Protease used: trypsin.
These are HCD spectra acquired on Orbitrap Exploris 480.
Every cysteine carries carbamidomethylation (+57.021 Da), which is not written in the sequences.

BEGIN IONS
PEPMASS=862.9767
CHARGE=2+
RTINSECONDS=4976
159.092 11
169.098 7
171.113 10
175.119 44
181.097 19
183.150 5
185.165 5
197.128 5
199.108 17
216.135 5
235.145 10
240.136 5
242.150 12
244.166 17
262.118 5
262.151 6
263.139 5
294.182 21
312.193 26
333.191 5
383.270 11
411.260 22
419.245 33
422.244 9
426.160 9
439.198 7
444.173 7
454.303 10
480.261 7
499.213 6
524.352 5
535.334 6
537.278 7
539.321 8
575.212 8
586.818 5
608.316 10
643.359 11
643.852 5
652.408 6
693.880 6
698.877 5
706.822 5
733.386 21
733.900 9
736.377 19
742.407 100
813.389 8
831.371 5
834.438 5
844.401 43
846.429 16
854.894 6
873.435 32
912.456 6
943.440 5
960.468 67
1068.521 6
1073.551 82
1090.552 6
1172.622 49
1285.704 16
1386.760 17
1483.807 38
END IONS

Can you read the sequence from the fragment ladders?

The precursor's neutral mass is 1723.939 Da, given m/z 862.9767 and charge 2+.

From a start of water plus a proton (19.018), the y ions read from the C-terminal end:
y1 175.119: +156.101 = R
y2 262.151: +87.032 = S
y3 333.191: +71.040 = A
y4 480.261: +147.070 = F
y5 608.316: +128.055 = Q
y6 736.377: +128.061 = Q
y7 873.435: +137.058 = H
y8 960.468: +87.033 = S
y9 1073.551: +113.083 = L/I
y10 1172.622: +99.071 = V
y11 1285.704: +113.082 = L/I
y12 1386.760: +101.056 = T
y13 1483.807: +97.047 = P
Final y -> MH+: 241.14 = a gap that fits L/I + Q (order open)

b series read N-terminus first; origin at a proton (1.007):
b(n) 242.150: +241.143 = a gap that fits L/I + Q (order open)
b(n) 652.408: +410.258 = a gap that this step does not resolve

From these steps alone: [241.143]PTLVLSHQQFASR. Each L may be isoleucine.

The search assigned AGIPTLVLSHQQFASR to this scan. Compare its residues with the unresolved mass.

AGI accounts for the 241.143 gap (calc. 241.143).
Total: 1723.937 Da calculated, 1723.939 Da from the precursor.

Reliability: high
Fragment annotation: {"742.407": "y13²⁺", "1073.551": "y9", "960.468": "y8", "1172.622": "y10", "175.119": "y1", "1483.807": "y13", "873.435": "y7", "312.193": "int(IPT)", "411.260": "int(PTLV)", "294.182": "int(IPT-H2O)", "736.377": "y6", "181.097": "int(PT-H2O)", "199.108": "int(PT)", "1386.760": "y12", "1285.704": "y11", "242.150": "b3", "643.359": "y11²⁺", "608.316": "y5", "171.113": "int(GI)", "733.900": "y13-NH3²⁺", "422.244": "b5-H2O", "537.278": "y9²⁺", "480.261": "y4", "262.151": "y2", "693.880": "y12²⁺", "652.408": "b7", "333.191": "y3", "586.818": "y10²⁺", "943.440": "y8-NH3"}